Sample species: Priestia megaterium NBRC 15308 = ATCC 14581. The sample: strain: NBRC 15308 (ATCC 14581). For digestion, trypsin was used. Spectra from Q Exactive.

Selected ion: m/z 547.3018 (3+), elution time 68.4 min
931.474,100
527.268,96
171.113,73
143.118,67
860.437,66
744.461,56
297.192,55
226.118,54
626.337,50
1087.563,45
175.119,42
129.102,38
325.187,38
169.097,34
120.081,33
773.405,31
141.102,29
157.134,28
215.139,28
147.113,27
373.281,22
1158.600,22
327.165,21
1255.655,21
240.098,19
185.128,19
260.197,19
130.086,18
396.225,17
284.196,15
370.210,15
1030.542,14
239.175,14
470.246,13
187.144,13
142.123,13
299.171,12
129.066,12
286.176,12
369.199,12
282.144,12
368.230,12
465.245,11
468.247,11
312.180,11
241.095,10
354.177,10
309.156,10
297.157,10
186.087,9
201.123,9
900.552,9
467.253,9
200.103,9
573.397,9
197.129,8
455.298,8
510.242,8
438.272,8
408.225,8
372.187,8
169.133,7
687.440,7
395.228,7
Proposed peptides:
1. VAITPAGVASFVGTGHR, 99%
Modified residues: none | Chemical formula: C73H118N22O21 | Calculated monoisotopic mass: 1638.8842 Da | Mass error: -0.4 ppm | Matched intensity: 65% | Bond coverage: 15 of 16 | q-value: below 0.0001 | Protein: Alanine dehydrogenase (ald, A0A0B6AYG6) | Protein positions: 16-32 | Organism: Priestia megaterium | Precursor neutral mass: 1638.884 Da | Order not fixed by the main ion series: V1-A2
Matched peaks: [(175.119, "y1"), (312.180, "y2"), (369.199, "y3"), (470.246, "y4"), (527.268, "y5"), (626.337, "y6"), (773.405, "y7"), (860.437, "y8"), (931.474, "y9"), (1030.542, "y10"), (1087.563, "y11"), (1158.600, "y12"), (1255.655, "y13"), (171.113, "b2"), (284.196, "b3"), (510.242, "y5-NH3"), (143.118, "a2"), (129.066, "internal AG"), (141.102, "internal PA-CO"), (169.097, "internal PA"), (187.144, "internal IT-CO"), (197.129, "internal IT-H2O"), (215.139, "internal IT"), (226.118, "internal PAG"), (286.176, "internal AIT"), (299.171, "internal AGVA"), (325.187, "internal PAGV"), (327.165, "internal TPAG"), (396.225, "internal PAGVA"), (120.081, "immonium F")]
Probably mixed in: LAQGIEQGVGNSILIK (3+), giving y1 147.113, b2 185.128, y2 260.197, b4 370.210, y3 373.281, y5 573.397, y6 687.440, y7 744.461, y9 900.552